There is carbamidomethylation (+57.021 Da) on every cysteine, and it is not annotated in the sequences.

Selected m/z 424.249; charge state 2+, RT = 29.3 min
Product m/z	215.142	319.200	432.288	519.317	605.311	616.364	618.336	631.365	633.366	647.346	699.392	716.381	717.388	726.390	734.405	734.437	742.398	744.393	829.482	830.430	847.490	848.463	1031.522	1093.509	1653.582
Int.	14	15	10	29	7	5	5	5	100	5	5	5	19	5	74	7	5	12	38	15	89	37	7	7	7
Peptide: LTNSLTAK (0.99)
PTMs: none | Molecular formula: C36H66N10O13 | Monoisotopic mass: 846.4811 Da | Cleavages seen: 5 of 7 | Source protein: Sphingosine-1-phosphate lyase 1 (XELAEV_18034920mg, A0A974HBK3) | Position in protein: 470-477
Annotated peaks: b2 (215.142), y3 (319.200), y4 (432.288), y5 (519.317), y6 (633.366), y7-H2O (716.381), y7-NH3 (717.388), y7 (734.405)

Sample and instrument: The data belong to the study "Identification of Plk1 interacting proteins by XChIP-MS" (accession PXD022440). The sample was obtained from Xenopus laevis. The study asks which chromatin-bound and nuclear proteins interact with Polo-like kinase 1 during unperturbed DNA replication in Xenopus egg extracts. Sperm nuclei replicated in extract for 15 or 60 minutes were cross-linked, their chromatin was sheared, and it was immunoprecipitated with anti-Plk1 or pre-immune control serum before shotgun proteomics. Recorded for this sample: material: chromatin immunoprecipitate from sperm nuclei replicated in egg extract; extract: formaldehyde cross-linked chromatin immunoprecipitation, in-gel tryptic digest. Protease used: trypsin. Instrument: TripleTOF 4600.